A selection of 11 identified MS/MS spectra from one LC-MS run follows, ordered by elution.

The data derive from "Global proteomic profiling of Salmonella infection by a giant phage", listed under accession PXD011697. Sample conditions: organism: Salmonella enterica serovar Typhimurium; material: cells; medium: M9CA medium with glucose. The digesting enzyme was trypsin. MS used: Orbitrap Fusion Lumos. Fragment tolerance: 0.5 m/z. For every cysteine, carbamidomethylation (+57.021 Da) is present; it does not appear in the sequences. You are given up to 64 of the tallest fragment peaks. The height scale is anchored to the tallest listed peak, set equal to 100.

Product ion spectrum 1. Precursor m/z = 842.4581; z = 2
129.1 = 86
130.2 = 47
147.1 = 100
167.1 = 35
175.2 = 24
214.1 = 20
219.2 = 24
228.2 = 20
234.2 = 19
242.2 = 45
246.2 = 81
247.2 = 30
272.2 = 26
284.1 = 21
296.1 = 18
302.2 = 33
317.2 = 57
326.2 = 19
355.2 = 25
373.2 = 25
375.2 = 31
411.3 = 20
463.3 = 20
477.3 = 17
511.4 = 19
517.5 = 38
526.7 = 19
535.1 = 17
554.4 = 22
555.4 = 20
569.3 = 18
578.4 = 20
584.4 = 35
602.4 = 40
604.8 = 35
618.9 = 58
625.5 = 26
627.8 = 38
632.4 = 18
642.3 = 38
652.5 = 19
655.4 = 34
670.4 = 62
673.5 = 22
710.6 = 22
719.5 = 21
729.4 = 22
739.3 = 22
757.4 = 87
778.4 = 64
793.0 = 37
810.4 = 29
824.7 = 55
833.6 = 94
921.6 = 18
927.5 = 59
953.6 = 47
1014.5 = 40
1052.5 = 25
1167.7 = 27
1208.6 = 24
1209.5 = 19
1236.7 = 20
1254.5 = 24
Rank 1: LALLSGDWVSPDIAAR
How sure: 0.99
Chemical formula: C76H122N20O23
Bonds covered: 8 of 15
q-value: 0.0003
Observed mass: 1682.902 Da
Order taken from the database: L1-L4, S5-D7, W8-V9, P11-D12
Peak assignments:
- 167.1: b(2)-H2O
- 175.2: y(1)
- 228.2: y(2)-H2O
- 246.2: y(2)
- 317.2: y(3)
- 411.3: b(4)
- 642.3: y(6)
- 652.5: b(7)-H2O
- 670.4: b(7)
- 729.4: y(7)
- 833.6: precursor-H2O(2+)
- 1014.5: y(9)
- 1236.7: b(12)-H2O
- 1254.5: b(12)

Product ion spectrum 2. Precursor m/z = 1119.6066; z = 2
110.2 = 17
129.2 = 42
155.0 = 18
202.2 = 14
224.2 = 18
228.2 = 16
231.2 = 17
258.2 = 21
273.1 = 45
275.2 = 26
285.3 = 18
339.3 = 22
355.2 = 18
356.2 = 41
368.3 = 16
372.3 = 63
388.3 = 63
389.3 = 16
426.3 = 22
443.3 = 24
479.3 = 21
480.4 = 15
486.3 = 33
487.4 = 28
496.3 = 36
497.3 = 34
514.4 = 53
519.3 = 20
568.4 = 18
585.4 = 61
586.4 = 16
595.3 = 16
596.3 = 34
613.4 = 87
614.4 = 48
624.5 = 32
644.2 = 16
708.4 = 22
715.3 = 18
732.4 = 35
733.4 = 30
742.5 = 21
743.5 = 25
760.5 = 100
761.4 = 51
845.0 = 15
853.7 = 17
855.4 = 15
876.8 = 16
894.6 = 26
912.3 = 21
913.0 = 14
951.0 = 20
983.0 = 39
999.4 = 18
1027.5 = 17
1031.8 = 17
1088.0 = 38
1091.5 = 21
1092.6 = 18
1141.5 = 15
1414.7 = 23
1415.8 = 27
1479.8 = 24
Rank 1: KLNSAVFPSAQGGPLM[Oxidation]HVIAGK
How sure: 0.90
Chemical formula: C100H164N28O28S
Bonds covered: 8 of 21
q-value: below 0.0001
Observed mass: 2237.199 Da
Order taken from the database: K1-N3, P8-M16, H17-V18, A20-K22
Peak assignments:
- 110.2: immonium H
- 129.2: y(1)-H2O
- 224.2: b(2)-H2O
- 258.2: y(3)-NH3
- 275.2: y(3)
- 339.3: b(3)-NH3
- 356.2: b(3)
- 388.3: y(4)
- 389.3: y(4) isotope
- 426.3: b(4)-NH3
- 443.3: b(4)
- 496.3: b(5)-H2O
- 514.4: b(5)
- 585.4: a(6)
- 595.3: b(6)-H2O
- 596.3: b(6)-NH3
- 613.4: b(6)
- 624.5: y(6)
- 742.5: b(7)-H2O
- 743.5: b(7)-NH3
- 760.5: b(7)
- 761.4: b(7) isotope

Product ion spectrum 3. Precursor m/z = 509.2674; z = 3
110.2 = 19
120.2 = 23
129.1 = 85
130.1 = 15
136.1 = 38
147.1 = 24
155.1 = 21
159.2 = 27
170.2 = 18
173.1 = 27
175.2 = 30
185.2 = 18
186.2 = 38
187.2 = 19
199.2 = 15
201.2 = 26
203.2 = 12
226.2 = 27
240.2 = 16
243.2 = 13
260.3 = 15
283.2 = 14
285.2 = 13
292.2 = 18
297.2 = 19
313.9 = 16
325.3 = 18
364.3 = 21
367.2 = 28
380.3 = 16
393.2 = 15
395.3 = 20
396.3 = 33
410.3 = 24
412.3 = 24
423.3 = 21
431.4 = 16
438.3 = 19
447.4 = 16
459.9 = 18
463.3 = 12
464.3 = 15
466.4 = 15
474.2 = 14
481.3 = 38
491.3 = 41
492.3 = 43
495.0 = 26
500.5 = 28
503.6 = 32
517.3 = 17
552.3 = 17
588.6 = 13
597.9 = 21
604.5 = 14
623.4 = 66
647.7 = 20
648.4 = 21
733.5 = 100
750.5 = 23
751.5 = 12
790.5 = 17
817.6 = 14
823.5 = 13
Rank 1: KYPQADSLAEYLK
How sure: 0.98
Chemical formula: C70H108N16O22
Bonds covered: 8 of 12
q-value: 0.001
Observed mass: 1524.780 Da
Order taken from the database: K1-Y2, P3-Q4, A5-D6, A9-E10
Peak assignments:
- 129.1: y(1)-H2O
- 136.1: immonium Y
- 147.1: y(1)
- 243.2: y(2)-NH3
- 260.3: y(2)
- 292.2: b(2)
- 412.3: y(7)(2+)
- 423.3: y(3)
- 503.6: precursor-H2O(3+)
- 517.3: b(4)
- 552.3: y(4) or b(10)(2+)
- 623.4: y(5)
- 790.5: b(7)
- 823.5: y(7)

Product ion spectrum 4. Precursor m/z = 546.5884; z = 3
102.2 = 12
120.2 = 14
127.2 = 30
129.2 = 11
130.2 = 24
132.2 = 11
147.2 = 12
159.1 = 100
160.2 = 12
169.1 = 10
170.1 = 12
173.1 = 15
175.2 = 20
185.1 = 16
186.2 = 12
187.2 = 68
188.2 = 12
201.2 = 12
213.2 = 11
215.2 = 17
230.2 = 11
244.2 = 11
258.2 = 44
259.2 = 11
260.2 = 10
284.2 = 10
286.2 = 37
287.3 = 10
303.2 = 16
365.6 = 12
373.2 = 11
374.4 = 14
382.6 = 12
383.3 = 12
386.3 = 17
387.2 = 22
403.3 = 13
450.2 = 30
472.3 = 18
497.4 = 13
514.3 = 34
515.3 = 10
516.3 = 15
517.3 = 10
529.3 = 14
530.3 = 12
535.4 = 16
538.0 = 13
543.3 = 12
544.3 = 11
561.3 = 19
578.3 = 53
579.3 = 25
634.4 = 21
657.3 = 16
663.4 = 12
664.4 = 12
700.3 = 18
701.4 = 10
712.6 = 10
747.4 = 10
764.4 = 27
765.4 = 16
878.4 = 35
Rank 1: VWWAETTWQM[Oxidation]QR
How sure: 0.99
Chemical formula: C75H104N20O20S
Bonds covered: 9 of 11
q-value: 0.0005
Observed mass: 1636.743 Da
Order taken from the database: V1-W2, E5-T6
Peak assignments:
- 159.1: immonium W
- 175.2: y(1)
- 258.2: a(2)
- 286.2: b(2)
- 303.2: y(2)
- 387.2: b(6)(2+)
- 450.2: y(3)
- 472.3: b(3)
- 543.3: b(4)
- 578.3: y(4)
- 579.3: y(4) isotope
- 747.4: y(5)-NH3
- 764.4: y(5)
- 765.4: y(5) isotope

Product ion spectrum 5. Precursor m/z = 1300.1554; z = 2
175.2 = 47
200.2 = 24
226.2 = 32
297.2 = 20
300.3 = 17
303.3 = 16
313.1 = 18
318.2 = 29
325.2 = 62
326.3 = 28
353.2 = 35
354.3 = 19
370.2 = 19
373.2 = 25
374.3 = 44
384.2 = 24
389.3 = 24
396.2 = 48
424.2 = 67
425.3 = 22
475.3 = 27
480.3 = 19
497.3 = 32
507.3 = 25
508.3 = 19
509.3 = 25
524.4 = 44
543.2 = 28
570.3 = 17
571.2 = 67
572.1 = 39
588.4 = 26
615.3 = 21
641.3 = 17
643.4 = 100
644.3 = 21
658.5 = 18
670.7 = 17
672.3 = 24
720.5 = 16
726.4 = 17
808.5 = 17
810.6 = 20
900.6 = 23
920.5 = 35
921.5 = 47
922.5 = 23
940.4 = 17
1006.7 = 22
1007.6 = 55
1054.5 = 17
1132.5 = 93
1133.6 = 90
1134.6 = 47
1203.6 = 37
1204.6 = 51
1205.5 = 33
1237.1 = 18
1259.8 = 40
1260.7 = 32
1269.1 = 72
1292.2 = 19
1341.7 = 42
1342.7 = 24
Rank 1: QAGIAM[Oxidation]PQVAIYHAPDINAFATGAR
How sure: 0.90
Chemical formula: C115H179N33O34S
Bonds covered: 9 of 24
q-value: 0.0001
Observed mass: 2598.296 Da
Order taken from the database: Q1-A2, G3-I4, A5-M6, P7-H13, P15-D16, I17-F20, A21-T22, G23-A24
Peak assignments:
- 175.2: y(1)
- 200.2: b(2)
- 303.3: y(3)
- 353.2: b(4)-NH3
- 370.2: b(4)
- 424.2: b(5)-NH3
- 425.3: b(5)-NH3 isotope
- 475.3: y(5)
- 570.3: b(6)-H2O
- 571.2: b(6)-NH3
- 588.4: b(6)
- 920.5: y(9)
- 1006.7: y(19)(2+)
- 1132.5: y(11)
- 1203.6: y(12)

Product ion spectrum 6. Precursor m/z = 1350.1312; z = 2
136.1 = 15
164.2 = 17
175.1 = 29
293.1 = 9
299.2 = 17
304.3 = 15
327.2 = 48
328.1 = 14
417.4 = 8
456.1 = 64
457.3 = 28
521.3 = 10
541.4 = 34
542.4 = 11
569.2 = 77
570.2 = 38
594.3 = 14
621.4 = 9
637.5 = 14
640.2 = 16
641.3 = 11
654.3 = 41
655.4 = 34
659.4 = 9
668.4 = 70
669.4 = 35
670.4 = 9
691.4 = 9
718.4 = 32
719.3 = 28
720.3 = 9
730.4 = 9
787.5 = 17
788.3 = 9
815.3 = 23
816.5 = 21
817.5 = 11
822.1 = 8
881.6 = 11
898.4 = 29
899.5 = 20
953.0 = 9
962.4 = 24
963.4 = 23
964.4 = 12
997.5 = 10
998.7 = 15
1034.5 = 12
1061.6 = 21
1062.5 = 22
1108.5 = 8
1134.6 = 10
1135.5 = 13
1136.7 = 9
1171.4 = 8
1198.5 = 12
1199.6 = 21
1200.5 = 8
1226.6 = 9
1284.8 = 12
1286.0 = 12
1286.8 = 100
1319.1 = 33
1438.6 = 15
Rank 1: YYEIVFM[Oxidation]VHPDQSEQVPGM[Oxidation]IER
How sure: 0.99
Chemical formula: C120H179N29O38S2
Bonds covered: 12 of 21
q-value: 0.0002
Observed mass: 2698.248 Da
Order taken from the database: P10-V16, G18-I20
Peak assignments:
- 175.1: y(1)
- 299.2: a(2)
- 304.3: y(2)
- 327.2: b(2)
- 456.1: b(3)
- 569.2: b(4)
- 570.2: b(4) isotope
- 621.4: y(5)
- 640.2: a(5)
- 668.4: b(5)
- 669.4: b(5) isotope
- 718.4: y(6)
- 815.3: b(6)
- 962.4: b(7)
- 1061.6: b(8)
- 1198.5: b(9)

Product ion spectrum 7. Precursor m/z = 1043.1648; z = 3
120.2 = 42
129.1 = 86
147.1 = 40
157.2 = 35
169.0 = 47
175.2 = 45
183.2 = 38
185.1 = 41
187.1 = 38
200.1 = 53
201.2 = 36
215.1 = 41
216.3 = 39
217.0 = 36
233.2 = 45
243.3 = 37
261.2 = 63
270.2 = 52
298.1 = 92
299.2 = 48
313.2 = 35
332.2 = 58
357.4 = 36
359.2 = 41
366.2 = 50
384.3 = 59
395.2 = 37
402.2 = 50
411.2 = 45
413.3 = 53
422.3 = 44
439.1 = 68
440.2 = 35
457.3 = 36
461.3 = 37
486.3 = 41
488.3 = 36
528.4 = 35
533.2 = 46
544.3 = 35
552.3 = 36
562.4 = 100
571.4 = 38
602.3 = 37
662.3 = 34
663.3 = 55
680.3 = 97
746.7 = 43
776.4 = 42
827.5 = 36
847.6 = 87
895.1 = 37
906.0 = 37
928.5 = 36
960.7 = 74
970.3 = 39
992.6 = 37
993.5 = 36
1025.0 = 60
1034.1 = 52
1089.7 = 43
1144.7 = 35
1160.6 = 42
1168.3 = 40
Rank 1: ADNTMFIGNDPVTDDTM[Oxidation]IAELTALTEGKK
How sure: 0.99
Chemical formula: C132H215N33O50S2
Bonds covered: 14 of 28
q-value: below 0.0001
Observed mass: 3126.473 Da
Order taken from the database: A1-D2, N3-T4, G8-D10, P11-I18, T22-L24, G27-K28
Peak assignments:
- 120.2: immonium F
- 129.1: y(1)-H2O
- 147.1: y(1)
- 187.1: b(2)
- 332.2: y(3)
- 402.2: b(4)
- 461.3: y(4)
- 533.2: b(5)
- 562.4: y(5)
- 680.3: b(6)
- 746.7: b(14)(2+) or y(7)
- 847.6: y(8)
- 960.7: y(9)
- 1025.0: y(19)(2+)
- 1089.7: y(10)
- 1160.6: y(11)
- 1168.3: y(22)(2+)

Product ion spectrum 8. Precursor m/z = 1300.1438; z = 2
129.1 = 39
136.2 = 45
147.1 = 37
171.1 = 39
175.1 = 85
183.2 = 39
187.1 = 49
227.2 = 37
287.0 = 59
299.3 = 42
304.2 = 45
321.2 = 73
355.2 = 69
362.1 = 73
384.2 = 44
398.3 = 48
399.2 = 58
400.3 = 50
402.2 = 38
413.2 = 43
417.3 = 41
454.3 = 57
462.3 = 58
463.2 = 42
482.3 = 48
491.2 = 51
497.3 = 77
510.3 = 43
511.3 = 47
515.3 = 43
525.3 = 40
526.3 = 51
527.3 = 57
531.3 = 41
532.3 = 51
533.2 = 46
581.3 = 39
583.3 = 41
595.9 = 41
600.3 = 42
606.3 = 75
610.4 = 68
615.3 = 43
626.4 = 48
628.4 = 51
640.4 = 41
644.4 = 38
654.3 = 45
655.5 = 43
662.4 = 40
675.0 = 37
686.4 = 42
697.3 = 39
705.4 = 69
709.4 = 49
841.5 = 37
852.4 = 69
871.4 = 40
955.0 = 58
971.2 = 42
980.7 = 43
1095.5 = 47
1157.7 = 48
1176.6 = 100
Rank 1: TGGVLSLVSM[Oxidation]PSYDPNLFVDGISSK
How sure: 0.90
Chemical formula: C115H183N27O39S
Bonds covered: 9 of 24
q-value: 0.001
Observed mass: 2598.273 Da
Order taken from the database: T1-S6, V8-D14, P15-L17, G21-I22
Peak assignments:
- 129.1: y(1)-H2O
- 136.2: immonium Y
- 147.1: y(1)
- 321.2: y(3)
- 491.2: y(5)
- 497.3: b(6)-H2O
- 515.3: b(6)
- 606.3: y(6)
- 610.4: b(7)-H2O
- 628.4: b(7)
- 705.4: y(7)
- 709.4: b(8)-H2O
- 852.4: y(8)
- 1176.6: y(11)

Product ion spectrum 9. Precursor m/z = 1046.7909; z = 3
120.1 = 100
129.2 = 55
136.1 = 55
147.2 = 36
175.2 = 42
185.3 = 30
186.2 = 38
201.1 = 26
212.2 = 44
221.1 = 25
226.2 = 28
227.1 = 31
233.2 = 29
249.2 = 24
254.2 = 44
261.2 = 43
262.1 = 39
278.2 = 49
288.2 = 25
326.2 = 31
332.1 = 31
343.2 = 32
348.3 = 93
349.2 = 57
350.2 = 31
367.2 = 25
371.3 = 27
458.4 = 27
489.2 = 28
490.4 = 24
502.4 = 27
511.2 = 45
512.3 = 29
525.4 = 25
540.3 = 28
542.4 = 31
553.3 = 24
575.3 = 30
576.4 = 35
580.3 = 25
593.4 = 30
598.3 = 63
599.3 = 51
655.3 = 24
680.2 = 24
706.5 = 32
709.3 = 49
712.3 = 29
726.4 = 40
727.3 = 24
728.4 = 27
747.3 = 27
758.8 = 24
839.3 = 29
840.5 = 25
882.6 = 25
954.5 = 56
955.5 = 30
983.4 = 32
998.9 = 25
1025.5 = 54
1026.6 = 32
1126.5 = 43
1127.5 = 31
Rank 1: YNAEDLNSGFGGM[Oxidation]GSFTFTTADIQSYSGGK
How sure: 0.90
Chemical formula: C136H196N34O50S
Bonds covered: 11 of 29
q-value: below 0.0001
Observed mass: 3137.351 Da
Order taken from the database: Y1-N2, A3-S15, F16-T19, D22-I23
Peak assignments:
- 120.1: immonium F
- 129.2: y(1)-H2O
- 136.1: immonium Y
- 147.2: y(1)
- 186.2: y(2)-H2O
- 261.2: y(3)
- 278.2: b(2)
- 348.3: y(4)
- 511.2: y(5)
- 580.3: y(6)-H2O
- 598.3: y(6)
- 726.4: y(7)
- 727.3: y(7) isotope
- 758.8: b(15)(2+)
- 954.5: y(9)
- 955.5: y(9) isotope
- 1025.5: y(10)
- 1026.6: y(10) isotope
- 1126.5: y(11)
- 1127.5: y(11) isotope

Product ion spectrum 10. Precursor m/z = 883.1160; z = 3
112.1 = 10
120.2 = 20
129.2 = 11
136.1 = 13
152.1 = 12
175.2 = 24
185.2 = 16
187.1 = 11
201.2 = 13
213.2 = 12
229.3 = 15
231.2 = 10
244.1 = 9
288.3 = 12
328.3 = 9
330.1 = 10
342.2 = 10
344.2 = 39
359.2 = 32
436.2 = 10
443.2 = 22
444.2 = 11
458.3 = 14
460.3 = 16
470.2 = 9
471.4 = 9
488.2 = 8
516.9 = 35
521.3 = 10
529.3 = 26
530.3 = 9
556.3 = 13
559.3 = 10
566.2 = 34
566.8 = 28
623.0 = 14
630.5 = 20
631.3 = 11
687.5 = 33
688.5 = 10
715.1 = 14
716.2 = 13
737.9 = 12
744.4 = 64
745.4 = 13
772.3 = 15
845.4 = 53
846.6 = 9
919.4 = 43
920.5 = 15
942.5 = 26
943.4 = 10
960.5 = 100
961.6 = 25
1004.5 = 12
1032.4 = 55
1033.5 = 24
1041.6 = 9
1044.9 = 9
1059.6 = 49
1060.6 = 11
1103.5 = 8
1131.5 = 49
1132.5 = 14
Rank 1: RAEGDGEGFIVIDDLVDTGGTAVAIR picked at isotope +1
How sure: 0.90
Chemical formula: C113H184N32O41
Bonds covered: 16 of 25
Observed mass: 2646.326 Da (M+1 peak)
Order taken from the database: R1-G8, L15-V16
Peak assignments:
- 120.2: immonium F
- 129.2: a(1)
- 175.2: y(1)
- 288.3: y(2)
- 342.2: y(3)-NH3
- 344.2: y(7)(2+)
- 359.2: y(3)
- 458.3: y(4)
- 460.3: b(9)(2+)
- 516.9: b(10)(2+)
- 529.3: y(5)
- 530.3: y(5) isotope
- 566.2: b(11)(2+)
- 623.0: b(12)(2+)
- 630.5: y(6)
- 631.3: y(6) isotope
- 687.5: y(7)
- 688.5: y(7) isotope
- 737.9: b(14)(2+)
- 744.4: y(8)
- 745.4: y(8) isotope
- 772.3: b(8)
- 845.4: y(9)
- 846.6: y(9) isotope
- 919.4: b(9)
- 920.5: b(9) isotope
- 942.5: y(10)-H2O
- 943.4: y(10)-H2O isotope
- 960.5: y(10)
- 961.6: y(10) isotope
- 1004.5: a(10)
- 1032.4: b(10)
- 1033.5: b(10) isotope
- 1041.6: y(11)-H2O
- 1103.5: a(11)
- 1131.5: b(11)
- 1132.5: b(11) isotope

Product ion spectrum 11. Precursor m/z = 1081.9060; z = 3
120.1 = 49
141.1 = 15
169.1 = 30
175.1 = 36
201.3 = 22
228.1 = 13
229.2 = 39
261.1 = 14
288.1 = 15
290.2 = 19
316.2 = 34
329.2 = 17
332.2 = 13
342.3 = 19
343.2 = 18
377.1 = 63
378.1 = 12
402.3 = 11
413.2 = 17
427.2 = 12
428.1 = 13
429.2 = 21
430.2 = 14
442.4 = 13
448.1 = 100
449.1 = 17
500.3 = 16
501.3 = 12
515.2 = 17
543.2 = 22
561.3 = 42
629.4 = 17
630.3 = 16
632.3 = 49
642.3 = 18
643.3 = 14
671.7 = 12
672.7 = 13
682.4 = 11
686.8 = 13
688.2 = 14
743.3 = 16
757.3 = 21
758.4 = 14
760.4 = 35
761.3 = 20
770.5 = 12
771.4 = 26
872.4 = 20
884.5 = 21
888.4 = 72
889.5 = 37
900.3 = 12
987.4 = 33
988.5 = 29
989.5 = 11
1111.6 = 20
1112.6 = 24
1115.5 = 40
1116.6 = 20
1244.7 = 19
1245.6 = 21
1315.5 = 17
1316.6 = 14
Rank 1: VEIAGPGFINIFLEPAFLAEQVQQALASDR
How sure: 0.99
Chemical formula: C149H231N37O44
Bonds covered: 19 of 29
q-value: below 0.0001
Observed mass: 3242.696 Da
Order taken from the database: V1-E2, G5-F8, N10-I11, F12-E14, P15-L18
Peak assignments:
- 120.1: immonium F
- 175.1: y(1)
- 229.2: b(2)
- 290.2: y(2)
- 342.3: b(3)
- 377.1: y(3)
- 378.1: y(3) isotope
- 413.2: b(4)
- 448.1: y(4)
- 449.1: y(4) isotope
- 561.3: y(5)
- 632.3: y(6)
- 760.4: y(7)
- 761.3: y(7) isotope
- 771.4: b(8)
- 872.4: y(16)(2+)
- 884.5: b(9)
- 888.4: y(8)
- 889.5: y(8) isotope
- 987.4: y(9)
- 1111.6: b(11)
- 1115.5: y(10)
- 1116.6: y(10) isotope
- 1244.7: y(11)
- 1315.5: y(12)
- 1316.6: y(12) isotope